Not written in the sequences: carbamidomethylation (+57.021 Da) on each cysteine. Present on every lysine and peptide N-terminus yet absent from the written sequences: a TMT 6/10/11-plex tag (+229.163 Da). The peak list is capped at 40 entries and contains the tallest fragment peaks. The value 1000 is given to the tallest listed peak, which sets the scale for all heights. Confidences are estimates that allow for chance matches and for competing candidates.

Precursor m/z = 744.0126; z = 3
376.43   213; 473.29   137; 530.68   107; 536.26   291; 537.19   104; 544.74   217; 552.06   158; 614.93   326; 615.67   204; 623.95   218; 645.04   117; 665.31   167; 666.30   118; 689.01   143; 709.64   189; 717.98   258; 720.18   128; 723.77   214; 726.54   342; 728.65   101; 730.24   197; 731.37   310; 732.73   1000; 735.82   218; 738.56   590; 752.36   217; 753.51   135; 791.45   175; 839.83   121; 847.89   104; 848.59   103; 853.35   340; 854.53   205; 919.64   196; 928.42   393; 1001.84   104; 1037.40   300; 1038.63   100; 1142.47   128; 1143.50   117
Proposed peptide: FNWNHCGTMTSECK, 0.99
Formula: C89[13C]8H146N24[15N]2O28S3; Monoisotopic mass: 2229.0171 Da; Bonds covered: 8 of 13; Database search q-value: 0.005; Organism: Mus musculus; Measured neutral mass: 2229.016 Da; Order not shown by the fragments: F1-N4, G7-T8, C13-K14
Peak annotations:
376.43   213 none; 473.29   137 b2-H2O; 530.68   107 none; 536.26   291 y2; 537.19   104 y2 isotope; 544.74   217 b6++; 552.06   158 none; 614.93   326 b8-H2O++; 615.67   204 none; 623.95   218 b8++; 645.04   117 none; 665.31   167 y3; 666.30   118 none; 689.01   143 none; 709.64   189 none; 717.98   258 none; 720.18   128 y10++; 723.77   214 none; 726.54   342 none; 728.65   101 none; 730.24   197 none; 731.37   310 none; 732.73   1000 none; 735.82   218 none; 738.56   590 none; 752.36   217 y4; 753.51   135 y4 isotope; 791.45   175 b4; 839.83   121 none; 847.89   104 b12++; 848.59   103 none; 853.35   340 y5; 854.53   205 y5 isotope; 919.64   196 none; 928.42   393 b5; 1001.84   104 none; 1037.40   300 none; 1038.63   100 none; 1142.47   128 y8; 1143.50   117 y8 isotope

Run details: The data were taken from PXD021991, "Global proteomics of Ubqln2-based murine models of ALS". The study's record names Homo sapiens and Mus musculus. Digestion enzyme: trypsin. Dissociation method: CID. MS2 resolution: low (0.5 m/z tolerance).